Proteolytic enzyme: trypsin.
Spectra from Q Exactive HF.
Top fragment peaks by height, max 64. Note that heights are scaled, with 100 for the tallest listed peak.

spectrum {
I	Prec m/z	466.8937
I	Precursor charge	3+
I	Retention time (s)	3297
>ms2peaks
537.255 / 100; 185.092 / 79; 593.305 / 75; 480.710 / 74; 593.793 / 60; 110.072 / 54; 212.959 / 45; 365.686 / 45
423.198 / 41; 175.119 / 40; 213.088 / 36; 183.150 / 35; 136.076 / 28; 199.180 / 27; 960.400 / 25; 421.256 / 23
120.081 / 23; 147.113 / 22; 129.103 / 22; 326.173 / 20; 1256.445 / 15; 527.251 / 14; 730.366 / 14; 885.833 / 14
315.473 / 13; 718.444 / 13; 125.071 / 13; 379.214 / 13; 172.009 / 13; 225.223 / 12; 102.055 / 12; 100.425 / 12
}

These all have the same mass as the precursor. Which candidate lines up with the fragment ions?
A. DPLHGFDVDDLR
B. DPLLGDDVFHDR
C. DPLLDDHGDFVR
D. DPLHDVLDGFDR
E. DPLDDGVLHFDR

C; DPLLDDHGDFVR.

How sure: almost certain
Peak annotations: 110.072 is immonium H | 120.081 is immonium F | 175.119 is y1 | 185.092 is a2 | 213.088 is b2 | 326.173 is b3 | 365.686 is y6²⁺ | 421.256 is y3 | 423.198 is y7²⁺ | 480.710 is y8²⁺ | 537.255 is y9²⁺ | 593.305 is y5 | 593.793 is y10²⁺ | 730.366 is y6